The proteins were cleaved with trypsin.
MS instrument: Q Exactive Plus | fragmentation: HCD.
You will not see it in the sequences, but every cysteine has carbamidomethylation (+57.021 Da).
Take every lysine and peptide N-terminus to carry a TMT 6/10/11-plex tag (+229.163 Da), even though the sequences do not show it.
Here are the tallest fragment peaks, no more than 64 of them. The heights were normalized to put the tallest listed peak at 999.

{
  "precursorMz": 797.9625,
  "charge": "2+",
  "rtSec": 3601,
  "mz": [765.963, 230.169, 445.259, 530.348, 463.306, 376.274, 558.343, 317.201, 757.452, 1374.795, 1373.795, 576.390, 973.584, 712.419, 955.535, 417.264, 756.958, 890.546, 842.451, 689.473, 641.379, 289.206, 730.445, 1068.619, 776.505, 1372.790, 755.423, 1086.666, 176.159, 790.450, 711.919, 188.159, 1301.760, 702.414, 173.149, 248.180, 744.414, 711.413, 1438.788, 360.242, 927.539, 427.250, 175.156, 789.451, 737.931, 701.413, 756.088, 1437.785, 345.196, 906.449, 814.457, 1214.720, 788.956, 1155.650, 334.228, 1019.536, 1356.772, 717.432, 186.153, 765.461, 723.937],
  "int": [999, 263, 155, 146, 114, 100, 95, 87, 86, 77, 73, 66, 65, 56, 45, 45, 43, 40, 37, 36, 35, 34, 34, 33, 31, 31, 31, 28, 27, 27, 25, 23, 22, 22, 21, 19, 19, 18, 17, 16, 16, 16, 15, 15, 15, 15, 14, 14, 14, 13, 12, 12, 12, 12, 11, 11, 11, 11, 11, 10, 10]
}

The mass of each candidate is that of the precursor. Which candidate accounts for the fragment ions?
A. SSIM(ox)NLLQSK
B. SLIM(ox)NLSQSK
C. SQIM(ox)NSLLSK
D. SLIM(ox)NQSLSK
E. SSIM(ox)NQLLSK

C, sequence SQIM(ox)NSLLSK. Matched b and y ions per candidate: 3 for A, 3 for B, 11 for C, 5 for D and 7 for E.

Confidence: very high, 99%
Matched peaks:
230.169 whole tag
289.206 a1
317.201 b1
376.274 y1
417.264 a2
427.250 b2-H2O
445.259 b2
463.306 y2
530.348 a3
558.343 b3
576.390 y3
641.379 b4-CH4SO
689.473 y4
755.423 b5-CH4SO
765.963 precursor-CH4SO²⁺
776.505 y5
788.956 precursor-H2O²⁺
789.451 precursor-NH3²⁺
842.451 b6-CH4SO
890.546 y6
906.449 b6
955.535 b7-CH4SO
973.584 y7-CH4SO
1019.536 b7
1068.619 b8-CH4SO
1086.666 y8-CH4SO
1155.650 b9-CH4SO
1214.720 y9-CH4SO